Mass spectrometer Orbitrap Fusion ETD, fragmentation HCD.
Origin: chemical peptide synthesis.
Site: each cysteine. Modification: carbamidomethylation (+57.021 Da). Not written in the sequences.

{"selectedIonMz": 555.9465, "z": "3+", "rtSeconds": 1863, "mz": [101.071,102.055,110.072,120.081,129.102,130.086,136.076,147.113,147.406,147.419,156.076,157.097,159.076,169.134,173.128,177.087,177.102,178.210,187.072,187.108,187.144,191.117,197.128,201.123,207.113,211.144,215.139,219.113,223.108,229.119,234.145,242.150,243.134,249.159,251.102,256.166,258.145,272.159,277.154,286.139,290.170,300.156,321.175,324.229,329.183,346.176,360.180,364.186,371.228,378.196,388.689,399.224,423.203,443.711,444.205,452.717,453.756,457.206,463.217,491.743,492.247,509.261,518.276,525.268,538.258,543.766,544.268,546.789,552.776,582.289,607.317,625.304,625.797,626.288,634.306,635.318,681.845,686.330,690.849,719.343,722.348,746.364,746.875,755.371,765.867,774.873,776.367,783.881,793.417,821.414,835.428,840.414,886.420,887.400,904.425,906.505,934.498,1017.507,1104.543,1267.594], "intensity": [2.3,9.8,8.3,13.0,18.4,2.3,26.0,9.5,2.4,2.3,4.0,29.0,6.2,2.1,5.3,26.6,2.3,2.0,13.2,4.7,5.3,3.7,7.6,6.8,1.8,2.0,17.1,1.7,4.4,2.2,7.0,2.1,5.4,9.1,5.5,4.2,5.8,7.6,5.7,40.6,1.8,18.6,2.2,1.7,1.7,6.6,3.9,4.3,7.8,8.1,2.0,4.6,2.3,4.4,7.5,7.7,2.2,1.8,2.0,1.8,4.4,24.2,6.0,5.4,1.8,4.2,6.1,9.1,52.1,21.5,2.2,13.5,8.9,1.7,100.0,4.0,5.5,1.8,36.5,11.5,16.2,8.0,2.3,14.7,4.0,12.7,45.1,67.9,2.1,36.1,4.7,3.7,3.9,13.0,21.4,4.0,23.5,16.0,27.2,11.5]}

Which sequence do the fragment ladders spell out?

Precursor m/z 555.9465 at 3+ works out to 1664.818 Da neutral mass.

y ions: C-terminus first, starting mass water plus a proton (19.018):
y1 147.113: +128.095 = K
y2 234.145: +87.032 = S
y3 321.175: +87.030 = S
y4 378.196: +57.021 = G
y5 525.268: +147.072 = F
y6 582.289: +57.021 = G
y7 719.343: +137.054 = H
y8 776.367: +57.024 = G
y9 904.425: +128.058 = Q
y10 1017.507: +113.082 = L/I
y11 1104.543: +87.036 = S
The last y ion falls 561.28 short of MH+, which corresponds to an open gap

b ions, from the N-terminus, starting at a proton (1.007):
b? 157.097: +156.090 = a gap that could be R, or G + V
b? 286.139: +129.042 = E
b? 399.224: +113.085 = L/I

Joining the ladders at b 399.224 and y 1104.543: 163.07 = Y

Result: [gap 156.090]ELYSLQGHGFGSSK, incomplete where a mass is shown. L stands for leucine or isoleucine, which have the same mass.

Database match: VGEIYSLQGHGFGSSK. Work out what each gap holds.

156.090: VG, 156.090 by calculation
Total: 1664.816 Da calculated, 1664.818 Da from the precursor.

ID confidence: very strong
Annotation:
ion	m/z
y1	147.113
y2	234.145
y3	321.175
y4	378.196
y5	525.268
y6	582.289
y7	719.343
y7++	360.180
y8	776.367
y8++	388.689
y9	904.425
y9++	452.717
y10	1017.507
y10++	509.261
y11	1104.543
y11++	552.776
y12++	634.306
y13++	690.849
y14++	755.371
y15++	783.881
b2	157.097
b3	286.139
b4	399.224
y1-NH3	130.086
y9-H2O	886.420
y9-NH3	887.400
y9-H2O++	443.711
y9-NH3++	444.205
y11-H2O++	543.766
y12-H2O++	625.304
y12-NH3++	625.797
y13-H2O++	681.845
y14-H2O++	746.364
y15-H2O++	774.873
a2	129.102
a3	258.145
a4	371.228
internal GE-CO	159.076
internal SL-CO	173.128
internal GE	187.072
internal SL	201.123
internal EI-CO	215.139
internal YS-CO	223.108
internal LQ	242.150
internal EI	243.134
internal IY-CO	249.159
internal YS	251.102
internal IY	277.154
internal GEI	300.156
internal SLQ	329.183
internal IYS-H2O	346.176
internal IYS	364.186
internal GEIY	463.217
internal YSLQ	492.247
imm(Q)	101.071
imm(E)	102.055
imm(H)	110.072
imm(F)	120.081
imm(Y)	136.076
y12-NH3++ isotope	626.288
y14-H2O++ isotope	746.875